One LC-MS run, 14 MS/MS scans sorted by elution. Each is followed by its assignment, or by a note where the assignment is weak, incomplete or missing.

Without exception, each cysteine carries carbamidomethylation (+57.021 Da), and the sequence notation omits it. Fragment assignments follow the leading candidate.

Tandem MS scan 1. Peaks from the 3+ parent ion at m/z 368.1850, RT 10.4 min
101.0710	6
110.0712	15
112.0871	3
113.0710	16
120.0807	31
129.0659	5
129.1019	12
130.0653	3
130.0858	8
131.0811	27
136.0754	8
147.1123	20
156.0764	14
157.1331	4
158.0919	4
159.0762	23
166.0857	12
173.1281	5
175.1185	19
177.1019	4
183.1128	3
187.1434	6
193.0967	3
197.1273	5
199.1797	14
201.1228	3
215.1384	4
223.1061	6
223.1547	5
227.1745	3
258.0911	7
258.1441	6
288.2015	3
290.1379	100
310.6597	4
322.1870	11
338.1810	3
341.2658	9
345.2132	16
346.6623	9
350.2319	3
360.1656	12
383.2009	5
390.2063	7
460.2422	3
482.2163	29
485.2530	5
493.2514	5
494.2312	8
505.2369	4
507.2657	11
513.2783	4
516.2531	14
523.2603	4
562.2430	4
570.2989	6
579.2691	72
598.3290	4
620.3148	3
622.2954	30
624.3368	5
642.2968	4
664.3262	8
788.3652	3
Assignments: {"Imm-R-17": 112.0871, "a2": 131.0811, "b3^2+": 158.0919, "b2": 159.0762, "y1": 175.1185, "y3": 390.2063, "y4": 505.2369, "y8^2+": 516.2531, "y6": 788.3652}
Peptide matches:
#1 ASRPWDTNR (prob. 0.70)

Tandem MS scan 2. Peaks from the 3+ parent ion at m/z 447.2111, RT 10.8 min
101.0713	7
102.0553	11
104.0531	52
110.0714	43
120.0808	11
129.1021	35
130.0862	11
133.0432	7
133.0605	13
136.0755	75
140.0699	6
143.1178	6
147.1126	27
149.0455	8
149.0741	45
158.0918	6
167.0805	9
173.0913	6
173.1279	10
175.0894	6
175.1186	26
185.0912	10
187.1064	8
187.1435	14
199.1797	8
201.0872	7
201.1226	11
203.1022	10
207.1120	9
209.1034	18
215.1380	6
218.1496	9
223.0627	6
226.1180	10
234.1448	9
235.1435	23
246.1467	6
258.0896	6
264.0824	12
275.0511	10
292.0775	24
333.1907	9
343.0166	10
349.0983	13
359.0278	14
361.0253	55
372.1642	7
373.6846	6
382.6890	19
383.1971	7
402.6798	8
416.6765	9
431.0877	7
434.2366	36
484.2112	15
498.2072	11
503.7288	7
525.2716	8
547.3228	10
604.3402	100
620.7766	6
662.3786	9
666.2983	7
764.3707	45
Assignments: {"Imm-H": 110.0714, "y1": 133.0605, "Imm-Y": 136.0755, "a2": 235.1435, "y2": 246.1467, "y3": 383.1971, "y8^2+": 503.7288, "y10^2+": 620.7766}
Peptide matches:
#1 VYAHAHDYHIN (prob. 0.60)

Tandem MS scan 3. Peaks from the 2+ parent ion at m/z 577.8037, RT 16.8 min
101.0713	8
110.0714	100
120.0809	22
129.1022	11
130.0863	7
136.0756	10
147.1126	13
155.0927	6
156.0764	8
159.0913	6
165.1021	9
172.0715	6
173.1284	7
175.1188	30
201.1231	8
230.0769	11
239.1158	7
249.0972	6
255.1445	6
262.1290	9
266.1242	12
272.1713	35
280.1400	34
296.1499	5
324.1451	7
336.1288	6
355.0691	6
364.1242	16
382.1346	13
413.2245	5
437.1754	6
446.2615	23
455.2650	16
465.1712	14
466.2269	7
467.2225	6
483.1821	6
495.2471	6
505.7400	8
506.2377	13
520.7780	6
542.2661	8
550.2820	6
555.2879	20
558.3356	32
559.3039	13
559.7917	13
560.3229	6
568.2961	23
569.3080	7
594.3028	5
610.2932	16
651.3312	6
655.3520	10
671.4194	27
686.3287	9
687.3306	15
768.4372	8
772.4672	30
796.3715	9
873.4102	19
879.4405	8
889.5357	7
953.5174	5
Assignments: {"Imm-H": 110.0714, "y1": 175.1188, "b3-18": 364.1242, "b3": 382.1346, "y8-18^2+": 446.2615, "y8^2+": 455.2650, "b4-18": 465.1712, "int. DHTI": 467.2225, "b4": 483.1821, "y5": 558.3356, "precursor-18^2+": 568.2961, "y6": 671.4194, "y7": 772.4672}
Peptide matches:
#1 EDHTIGNIVR with an M+1 precursor (prob. 0.99)
Molecular formula: C48H80N16O17
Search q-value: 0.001

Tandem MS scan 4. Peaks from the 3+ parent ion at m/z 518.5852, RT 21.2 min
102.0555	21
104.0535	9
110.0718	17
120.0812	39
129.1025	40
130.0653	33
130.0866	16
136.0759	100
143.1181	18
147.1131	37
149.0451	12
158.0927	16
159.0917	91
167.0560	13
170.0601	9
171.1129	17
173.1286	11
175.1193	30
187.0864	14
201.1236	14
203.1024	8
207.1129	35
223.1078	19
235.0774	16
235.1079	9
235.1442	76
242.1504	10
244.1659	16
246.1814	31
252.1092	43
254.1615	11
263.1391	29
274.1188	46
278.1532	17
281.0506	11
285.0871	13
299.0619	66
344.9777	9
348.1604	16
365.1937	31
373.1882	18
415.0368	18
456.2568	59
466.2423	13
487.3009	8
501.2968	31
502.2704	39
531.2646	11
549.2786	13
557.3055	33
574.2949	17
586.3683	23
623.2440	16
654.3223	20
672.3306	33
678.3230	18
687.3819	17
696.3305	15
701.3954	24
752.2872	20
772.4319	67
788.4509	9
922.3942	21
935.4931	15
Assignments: {"Imm-E": 102.0555, "Imm-H": 110.0718, "Imm-W": 159.0917, "y2": 203.1024, "b2": 252.1092, "b3": 365.1937, "y4": 456.2568, "b4": 466.2423, "b5-18": 549.2786, "y5": 557.3055, "y6-18": 654.3223, "y6": 672.3306, "b6-18": 678.3230, "b6": 696.3305}
Peptide matches:
#1 NHITTEWDTPRPS (prob. 0.99)
Molecular formula: C67H100N20O23
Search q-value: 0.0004

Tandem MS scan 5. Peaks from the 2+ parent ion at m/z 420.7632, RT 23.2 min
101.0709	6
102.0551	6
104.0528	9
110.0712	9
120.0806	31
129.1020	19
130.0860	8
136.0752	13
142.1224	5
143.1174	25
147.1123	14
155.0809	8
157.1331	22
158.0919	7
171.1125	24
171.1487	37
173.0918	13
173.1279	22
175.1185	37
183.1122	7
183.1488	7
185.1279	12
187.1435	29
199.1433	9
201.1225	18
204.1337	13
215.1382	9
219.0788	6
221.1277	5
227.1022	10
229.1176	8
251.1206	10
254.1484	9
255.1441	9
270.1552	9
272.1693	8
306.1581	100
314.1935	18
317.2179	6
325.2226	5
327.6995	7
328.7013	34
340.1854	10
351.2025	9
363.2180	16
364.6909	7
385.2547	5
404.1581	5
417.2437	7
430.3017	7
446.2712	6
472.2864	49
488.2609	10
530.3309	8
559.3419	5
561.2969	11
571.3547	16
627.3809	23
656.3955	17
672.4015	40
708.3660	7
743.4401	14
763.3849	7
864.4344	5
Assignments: {"Imm-E": 102.0551, "y1-18": 129.1020, "y1-17": 130.0860, "y1": 147.1123, "a2": 157.1331, "b2": 185.1279, "y2": 204.1337, "y3": 317.2179, "y6^2+": 328.7013, "y4": 430.3017, "y5": 559.3419, "y6": 656.3955}
Peptide matches:
#1 IAPEILGK (prob. 0.90)
Molecular formula: C39H69N9O11
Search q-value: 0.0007

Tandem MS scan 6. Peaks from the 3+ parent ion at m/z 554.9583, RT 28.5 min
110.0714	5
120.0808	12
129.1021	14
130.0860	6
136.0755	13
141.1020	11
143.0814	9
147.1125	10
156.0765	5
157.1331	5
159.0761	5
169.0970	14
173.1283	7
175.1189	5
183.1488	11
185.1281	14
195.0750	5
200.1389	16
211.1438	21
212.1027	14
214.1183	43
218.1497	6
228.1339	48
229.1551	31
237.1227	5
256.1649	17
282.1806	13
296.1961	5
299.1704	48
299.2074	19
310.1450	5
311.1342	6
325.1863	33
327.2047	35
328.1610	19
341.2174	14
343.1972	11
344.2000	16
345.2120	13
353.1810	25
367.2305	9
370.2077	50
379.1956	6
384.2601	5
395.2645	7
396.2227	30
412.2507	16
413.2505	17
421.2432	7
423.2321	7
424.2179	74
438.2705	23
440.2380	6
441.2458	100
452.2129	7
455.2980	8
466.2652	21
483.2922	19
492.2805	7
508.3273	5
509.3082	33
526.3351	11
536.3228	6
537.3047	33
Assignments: {"Imm-H": 110.0714, "b3-18^2+": 141.1020, "y2-18": 211.1438, "y2": 229.1551, "b3-17": 282.1806, "b3": 299.2074, "y4-18": 325.1863, "y4": 343.1972, "b5-17": 438.2705, "b5": 455.2980, "b6-18": 508.3273, "b6-17": 509.3082, "b6": 526.3351}
Peptide matches:
#1 KIGVGASNSGHSPGAGGIP (prob. 0.80)

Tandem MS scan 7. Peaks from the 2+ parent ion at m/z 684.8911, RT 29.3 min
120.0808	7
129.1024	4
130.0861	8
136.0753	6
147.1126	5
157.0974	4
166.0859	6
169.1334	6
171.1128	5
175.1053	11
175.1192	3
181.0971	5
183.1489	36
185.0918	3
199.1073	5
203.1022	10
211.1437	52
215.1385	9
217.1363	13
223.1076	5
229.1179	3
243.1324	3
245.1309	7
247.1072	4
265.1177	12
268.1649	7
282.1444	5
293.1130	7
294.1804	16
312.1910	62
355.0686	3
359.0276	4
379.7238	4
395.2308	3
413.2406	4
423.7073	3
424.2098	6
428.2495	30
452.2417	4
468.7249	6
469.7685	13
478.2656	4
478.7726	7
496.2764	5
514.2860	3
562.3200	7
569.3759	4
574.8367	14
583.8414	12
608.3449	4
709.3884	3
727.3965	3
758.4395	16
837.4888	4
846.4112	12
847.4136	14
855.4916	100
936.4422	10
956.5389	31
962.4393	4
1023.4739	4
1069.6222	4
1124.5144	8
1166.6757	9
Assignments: {"y1-18": 129.1024, "y1-17": 130.0861, "y1": 147.1126, "int. GL": 171.1128, "a2": 175.1053, "int. TP-18": 181.0971, "int. PL-28": 183.1489, "b2-18": 185.0918, "int. TP": 199.1073, "b2": 203.1022, "int. PL": 211.1437, "int. LT": 215.1385, "b3-18": 282.1444, "int. PPV": 294.1804, "int. TPL": 312.1910, "y8^2+": 379.7238, "b4-18": 395.2308, "b4": 413.2406, "y9^2+": 428.2495, "y10-18^2+": 469.7685, "y10^2+": 478.7726, "b5-18": 496.2764, "b5": 514.2860, "y6": 562.3200, "y12-18^2+": 574.8367, "y12^2+": 583.8414, "y8": 758.4395, "y9-18": 837.4888, "y9": 855.4916, "y10": 956.5389, "y11": 1069.6222, "y12": 1166.6757}
Peptide matches:
#1 TTPLTPPVSGGLTK (prob. 0.99)
Molecular formula: C61H105N15O20
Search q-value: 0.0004

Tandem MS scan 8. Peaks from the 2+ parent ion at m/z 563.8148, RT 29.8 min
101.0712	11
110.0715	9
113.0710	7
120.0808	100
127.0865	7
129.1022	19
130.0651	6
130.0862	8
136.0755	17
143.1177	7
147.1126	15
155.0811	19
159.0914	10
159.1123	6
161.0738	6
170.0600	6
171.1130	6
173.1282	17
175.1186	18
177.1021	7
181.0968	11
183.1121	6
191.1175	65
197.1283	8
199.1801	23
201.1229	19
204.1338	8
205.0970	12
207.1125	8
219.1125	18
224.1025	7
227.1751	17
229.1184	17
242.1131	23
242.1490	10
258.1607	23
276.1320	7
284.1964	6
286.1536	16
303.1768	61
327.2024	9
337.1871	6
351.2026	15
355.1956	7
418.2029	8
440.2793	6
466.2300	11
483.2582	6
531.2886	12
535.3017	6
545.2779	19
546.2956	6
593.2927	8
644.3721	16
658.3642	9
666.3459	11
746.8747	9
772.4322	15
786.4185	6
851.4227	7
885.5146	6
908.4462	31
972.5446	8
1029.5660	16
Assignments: {"Imm-Q": 101.0712, "a2": 127.0865, "b2": 155.0811, "y1": 175.1186, "b3-18": 224.1025, "b3": 242.1131, "y2-17": 286.1536, "y2": 303.1768, "a4": 327.2024, "b4-18": 337.1871, "b4": 355.1956, "y3": 418.2029, "b5-17": 466.2300, "b5": 483.2582, "y4": 531.2886, "y5": 644.3721, "y6": 772.4322, "y7": 885.5146, "y8": 972.5446, "y9": 1029.5660}
Peptide matches:
#1 PGSLQLLDQR (prob. 0.99)
Molecular formula: C48H83N15O16
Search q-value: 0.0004

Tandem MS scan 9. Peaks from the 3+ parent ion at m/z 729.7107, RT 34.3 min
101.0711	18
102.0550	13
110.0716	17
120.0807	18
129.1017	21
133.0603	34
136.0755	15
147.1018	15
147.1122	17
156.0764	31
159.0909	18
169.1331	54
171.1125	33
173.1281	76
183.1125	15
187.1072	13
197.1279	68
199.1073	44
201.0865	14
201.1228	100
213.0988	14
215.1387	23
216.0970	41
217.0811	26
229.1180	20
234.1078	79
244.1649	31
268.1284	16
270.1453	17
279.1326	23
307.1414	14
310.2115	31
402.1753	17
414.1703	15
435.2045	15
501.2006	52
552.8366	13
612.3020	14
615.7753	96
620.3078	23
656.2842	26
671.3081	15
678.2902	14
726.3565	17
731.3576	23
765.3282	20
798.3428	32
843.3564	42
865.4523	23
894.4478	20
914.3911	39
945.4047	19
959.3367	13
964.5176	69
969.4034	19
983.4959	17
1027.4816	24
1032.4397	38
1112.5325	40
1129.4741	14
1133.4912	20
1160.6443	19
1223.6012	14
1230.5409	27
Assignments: {"Imm-Q": 101.0711, "Imm-H": 110.0716, "y1": 156.0764, "b2": 187.1072, "y2": 213.0988, "b3-18": 270.1453, "int. PVI": 310.2115, "y4": 414.1703, "y5": 501.2006, "y13^2+": 612.3020, "y7": 671.3081, "y9": 843.3564, "b9": 865.4523, "y10": 914.3911, "b10": 964.5176, "y11": 1027.4816, "b12": 1160.6443, "y13": 1223.6012}
Peptide matches:
#1 VSTLAAQHGVPVIADGGISNSGH (prob. 0.99)
Molecular formula: C93H151N29O32
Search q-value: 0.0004

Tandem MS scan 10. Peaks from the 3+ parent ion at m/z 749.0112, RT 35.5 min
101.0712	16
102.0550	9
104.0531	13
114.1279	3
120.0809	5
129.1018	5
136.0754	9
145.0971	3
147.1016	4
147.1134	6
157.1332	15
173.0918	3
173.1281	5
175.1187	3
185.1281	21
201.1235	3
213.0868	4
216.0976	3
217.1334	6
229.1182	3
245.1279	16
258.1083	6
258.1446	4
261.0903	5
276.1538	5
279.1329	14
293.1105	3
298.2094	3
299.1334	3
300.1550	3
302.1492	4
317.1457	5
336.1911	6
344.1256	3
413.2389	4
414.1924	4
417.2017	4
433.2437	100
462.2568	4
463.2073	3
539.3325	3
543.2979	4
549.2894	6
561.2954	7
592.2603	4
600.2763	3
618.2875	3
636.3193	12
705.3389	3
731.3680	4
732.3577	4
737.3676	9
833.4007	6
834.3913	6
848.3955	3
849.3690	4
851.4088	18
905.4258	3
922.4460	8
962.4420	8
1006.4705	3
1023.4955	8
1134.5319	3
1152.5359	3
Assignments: {"Imm-Q": 101.0712, "Imm-E": 102.0550, "Imm-M": 104.0531, "y1-18": 129.1018, "Imm-Y": 136.0754, "y1": 147.1134, "a2": 157.1332, "b2": 185.1281, "y2-18": 258.1446, "y2": 276.1538, "b3": 298.2094, "int. ALD": 300.1550, "b4": 413.2389, "y8-18^2+": 417.2017, "y4": 462.2568, "y5": 549.2894, "y6": 636.3193, "b6": 705.3389, "y7": 737.3676, "b7": 833.4007, "y8-17": 834.3913, "y8": 851.4088, "y9-17": 905.4258, "y9": 922.4460, "b8": 962.4420, "y10-17": 1006.4705, "y10": 1023.4955, "y11-18": 1134.5319, "y11": 1152.5359}
Peptide matches:
#1 IALDYEQEMETANTSSSVEK (prob. 0.99)
Molecular formula: C93H149N23O39S
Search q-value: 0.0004

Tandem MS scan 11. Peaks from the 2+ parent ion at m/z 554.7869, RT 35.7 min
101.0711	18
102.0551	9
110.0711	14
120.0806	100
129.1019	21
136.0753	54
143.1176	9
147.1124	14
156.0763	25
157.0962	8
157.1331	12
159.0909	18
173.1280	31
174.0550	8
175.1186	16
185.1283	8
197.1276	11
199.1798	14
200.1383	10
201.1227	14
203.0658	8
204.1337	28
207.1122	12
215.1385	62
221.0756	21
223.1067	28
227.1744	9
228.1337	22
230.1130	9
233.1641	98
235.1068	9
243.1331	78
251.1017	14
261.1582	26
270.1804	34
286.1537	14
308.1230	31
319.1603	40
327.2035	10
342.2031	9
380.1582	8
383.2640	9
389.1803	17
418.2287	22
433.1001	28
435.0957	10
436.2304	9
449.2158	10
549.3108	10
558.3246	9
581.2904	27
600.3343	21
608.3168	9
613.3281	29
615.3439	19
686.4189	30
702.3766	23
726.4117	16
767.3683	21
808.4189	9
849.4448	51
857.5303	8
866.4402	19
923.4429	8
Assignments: {"Imm-E": 102.0551, "y1-18": 129.1019, "Imm-Y": 136.0753, "y1": 147.1124, "Imm-W": 159.0909, "y2": 204.1337, "a2": 215.1385, "b2": 243.1331, "y3": 319.1603, "b3": 342.2031, "y4": 418.2287, "int. VWY": 449.2158, "y5": 581.2904, "y6": 767.3683, "y7": 866.4402}
Peptide matches:
#1 LEVWYVN(deam)GK (prob. 0.99)
Molecular formula: C53H77N11O15
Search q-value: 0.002

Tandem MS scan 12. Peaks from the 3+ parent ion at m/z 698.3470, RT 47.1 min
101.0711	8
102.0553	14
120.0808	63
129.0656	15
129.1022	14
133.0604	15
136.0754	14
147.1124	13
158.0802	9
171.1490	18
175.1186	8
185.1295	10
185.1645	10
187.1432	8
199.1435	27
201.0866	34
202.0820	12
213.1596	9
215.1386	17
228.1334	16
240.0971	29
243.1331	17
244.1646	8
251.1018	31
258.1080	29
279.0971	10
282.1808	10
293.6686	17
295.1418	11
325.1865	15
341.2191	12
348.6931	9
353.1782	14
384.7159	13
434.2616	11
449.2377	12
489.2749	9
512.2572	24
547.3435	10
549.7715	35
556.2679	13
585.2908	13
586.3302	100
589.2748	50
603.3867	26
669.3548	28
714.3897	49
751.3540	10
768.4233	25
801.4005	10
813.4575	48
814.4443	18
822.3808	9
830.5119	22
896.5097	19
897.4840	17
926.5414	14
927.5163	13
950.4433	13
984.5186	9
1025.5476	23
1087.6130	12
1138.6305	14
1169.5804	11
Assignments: {"Imm-E": 102.0553, "Imm-F": 120.0808, "y1-18": 129.1022, "y1": 147.1124, "y5^2+": 295.1418, "y5": 589.2748, "b8": 814.4443, "b9": 927.5163}
Peptide matches:
#1 LGVETSNIIDFDTVPANCK (prob. 0.45)

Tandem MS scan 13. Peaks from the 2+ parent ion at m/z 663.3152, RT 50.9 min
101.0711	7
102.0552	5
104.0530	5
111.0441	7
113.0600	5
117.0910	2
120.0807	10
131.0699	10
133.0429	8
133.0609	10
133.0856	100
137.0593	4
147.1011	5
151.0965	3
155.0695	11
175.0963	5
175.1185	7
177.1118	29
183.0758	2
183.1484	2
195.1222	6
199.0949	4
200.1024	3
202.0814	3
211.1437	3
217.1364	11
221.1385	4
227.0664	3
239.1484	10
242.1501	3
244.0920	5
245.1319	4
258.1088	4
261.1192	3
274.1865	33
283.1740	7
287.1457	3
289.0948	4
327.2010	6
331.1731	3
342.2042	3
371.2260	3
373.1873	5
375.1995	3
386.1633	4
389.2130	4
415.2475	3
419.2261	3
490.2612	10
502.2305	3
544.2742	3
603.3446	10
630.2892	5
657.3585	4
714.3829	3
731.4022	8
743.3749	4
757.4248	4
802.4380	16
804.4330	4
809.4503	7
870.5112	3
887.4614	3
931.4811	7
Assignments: {"Imm-Q": 101.0711, "Imm-E": 102.0552, "Imm-F": 120.0807, "Imm-C(cam)": 133.0429, "y1": 133.0609, "a2": 183.1484, "b2": 211.1437, "y2-17": 244.0920, "y2": 261.1192, "b6": 657.3585, "b7": 804.4330, "b8-18": 887.4614}
Peptide matches:
#1 IPLFGEFTCQN (prob. 0.75)

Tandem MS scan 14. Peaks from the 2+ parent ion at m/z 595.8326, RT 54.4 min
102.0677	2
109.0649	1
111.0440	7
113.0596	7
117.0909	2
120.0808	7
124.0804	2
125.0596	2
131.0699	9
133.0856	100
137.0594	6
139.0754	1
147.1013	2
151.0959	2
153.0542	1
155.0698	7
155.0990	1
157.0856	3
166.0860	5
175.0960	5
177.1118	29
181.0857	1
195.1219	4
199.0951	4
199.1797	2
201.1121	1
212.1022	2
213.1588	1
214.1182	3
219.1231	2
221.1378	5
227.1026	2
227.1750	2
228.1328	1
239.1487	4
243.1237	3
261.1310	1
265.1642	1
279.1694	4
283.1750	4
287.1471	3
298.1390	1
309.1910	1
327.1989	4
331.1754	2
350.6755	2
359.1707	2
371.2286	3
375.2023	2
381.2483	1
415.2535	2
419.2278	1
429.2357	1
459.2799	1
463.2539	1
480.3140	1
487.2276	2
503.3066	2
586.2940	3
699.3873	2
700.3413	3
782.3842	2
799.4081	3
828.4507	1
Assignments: {"Imm-F": 120.0808, "y1": 166.0860, "b2": 214.1182, "y2": 279.1694, "a3": 283.1750, "b6": 700.3413, "b7-17": 782.3842, "b7": 799.4081}
Peptide matches:
#1 VNPNFQVLLF (prob. 0.80)

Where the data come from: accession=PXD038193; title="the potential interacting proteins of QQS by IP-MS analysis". Sample origin: Arabidopsis thaliana. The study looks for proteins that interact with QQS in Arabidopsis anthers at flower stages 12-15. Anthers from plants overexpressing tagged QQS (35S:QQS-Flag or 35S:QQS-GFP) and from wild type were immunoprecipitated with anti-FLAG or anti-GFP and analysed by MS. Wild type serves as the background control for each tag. Anthers at flower stages 12-15 were collected; proteins were immunoprecipitated via the FLAG or GFP tag and analysed by LC-MS/MS on an LTQ instrument. Experimental condition: material: anthers; time: flower stage 12-15; genotype: QQS overexpression (35S:QQS-GFP); extract: anti-GFP immunoprecipitation. The sample was digested using trypsin. MS2 spectra: HCD, acquired on LTQ.